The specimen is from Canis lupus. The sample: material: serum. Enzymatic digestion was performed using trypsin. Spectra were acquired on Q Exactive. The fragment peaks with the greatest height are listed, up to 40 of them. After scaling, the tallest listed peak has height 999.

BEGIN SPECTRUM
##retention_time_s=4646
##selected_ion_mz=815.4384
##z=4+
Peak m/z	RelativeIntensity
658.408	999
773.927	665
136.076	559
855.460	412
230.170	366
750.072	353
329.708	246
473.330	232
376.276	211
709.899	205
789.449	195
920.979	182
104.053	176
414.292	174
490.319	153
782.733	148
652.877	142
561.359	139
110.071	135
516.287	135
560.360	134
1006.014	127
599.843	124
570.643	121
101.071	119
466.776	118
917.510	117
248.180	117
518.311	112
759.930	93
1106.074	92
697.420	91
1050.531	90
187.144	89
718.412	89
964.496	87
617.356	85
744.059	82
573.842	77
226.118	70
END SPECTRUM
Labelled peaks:
376.276,y1
490.319,y2
561.359,y3
658.408,y4
329.708,y4^2
789.449,y5
917.510,y6
466.776,b4^2
573.842,b6^2
617.356,b7^2
652.877,b8^2
709.899,b9^2
773.927,b10^2
855.460,b11^2
920.979,b12^2
964.496,b13^2
1006.014,b14-H2O^2
1106.074,b16-H2O^2
101.071,Imm-Q
104.053,Imm-M
136.076,Imm-Y
230.170,whole tag
Candidates, best first: {"(+229.16)-EK(+229.16)TDLTSANQYMSTVTIQMPANK(+229.16)": 0.99}
Modifications: a TMT 6/10/11-plex tag on the N-terminus, a TMT 6/10/11-plex tag on K2 and a TMT 6/10/11-plex tag on K23
Formula: C132[13C]12H239N32[15N]3O45S2
Monoisotopic mass: 3257.7244 Da
Precursor mass error: +0.0 ppm
Protein: Complement C3 (C3, A0A8C0NYP3)
Protein positions: 122-144
Residues the ladder does not order: E1-D4, L5-T6, T14-I17